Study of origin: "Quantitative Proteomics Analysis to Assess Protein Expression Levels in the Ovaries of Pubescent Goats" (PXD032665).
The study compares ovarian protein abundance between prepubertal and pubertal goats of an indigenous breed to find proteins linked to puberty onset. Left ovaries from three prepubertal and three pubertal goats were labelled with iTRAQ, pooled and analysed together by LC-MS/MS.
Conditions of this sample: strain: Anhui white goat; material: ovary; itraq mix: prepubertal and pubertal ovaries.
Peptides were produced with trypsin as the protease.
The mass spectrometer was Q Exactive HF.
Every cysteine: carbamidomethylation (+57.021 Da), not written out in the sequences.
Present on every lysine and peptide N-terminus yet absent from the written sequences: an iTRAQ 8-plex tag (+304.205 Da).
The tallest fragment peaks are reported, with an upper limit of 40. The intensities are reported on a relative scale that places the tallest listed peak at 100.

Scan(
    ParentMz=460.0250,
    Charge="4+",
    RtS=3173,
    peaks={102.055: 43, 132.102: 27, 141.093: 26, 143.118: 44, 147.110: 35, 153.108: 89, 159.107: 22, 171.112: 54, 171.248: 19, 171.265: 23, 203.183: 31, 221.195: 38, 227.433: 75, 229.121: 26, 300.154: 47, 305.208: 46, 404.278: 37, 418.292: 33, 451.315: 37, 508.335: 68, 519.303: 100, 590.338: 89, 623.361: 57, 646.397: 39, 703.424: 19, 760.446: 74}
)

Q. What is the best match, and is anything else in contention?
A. VDAIGLEIVDGK - 99%

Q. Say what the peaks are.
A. 451.315 (y1), 508.335 (y2), 623.361 (y3), 404.278 (b1), 519.303 (b2), 590.338 (b3), 703.424 (b4), 760.446 (b5), 143.118 (int IG-CO), 171.112 (int IG), 300.154 (int DAI), 102.055 (E immonium), 305.208 (tag ion)

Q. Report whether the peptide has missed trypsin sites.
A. The peptide contains none.

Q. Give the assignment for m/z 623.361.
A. Peak at m/z 623.361, assigned y3: the last 3 residues (DGK), charge 1+.